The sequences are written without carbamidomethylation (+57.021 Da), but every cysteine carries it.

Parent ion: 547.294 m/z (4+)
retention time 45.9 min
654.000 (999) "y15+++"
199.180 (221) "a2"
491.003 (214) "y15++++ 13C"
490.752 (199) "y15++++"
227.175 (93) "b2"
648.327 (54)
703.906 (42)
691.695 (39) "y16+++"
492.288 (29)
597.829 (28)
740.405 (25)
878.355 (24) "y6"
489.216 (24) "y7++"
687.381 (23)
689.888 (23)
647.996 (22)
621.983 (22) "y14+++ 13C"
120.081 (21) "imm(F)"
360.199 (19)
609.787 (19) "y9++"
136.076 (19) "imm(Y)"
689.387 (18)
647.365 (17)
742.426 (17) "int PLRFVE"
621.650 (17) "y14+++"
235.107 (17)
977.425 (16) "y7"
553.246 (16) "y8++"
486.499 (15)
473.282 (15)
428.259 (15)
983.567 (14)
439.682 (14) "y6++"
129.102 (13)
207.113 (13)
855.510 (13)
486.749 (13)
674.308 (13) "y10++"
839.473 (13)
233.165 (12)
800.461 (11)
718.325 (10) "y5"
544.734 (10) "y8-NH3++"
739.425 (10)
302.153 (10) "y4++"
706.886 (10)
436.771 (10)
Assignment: ILPLRFVELQVCDHYQR, probability 99%
Modifications: only the fixed ones
Chemical formula: C99H156N28O26S
Calculated mass: 2185.1466 Da
Matched intensity: 80%

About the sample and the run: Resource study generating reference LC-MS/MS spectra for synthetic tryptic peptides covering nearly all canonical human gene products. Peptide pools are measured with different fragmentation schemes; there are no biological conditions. Conditions of this sample: run type: standard. These are HCD spectra. Material: synthetic peptides.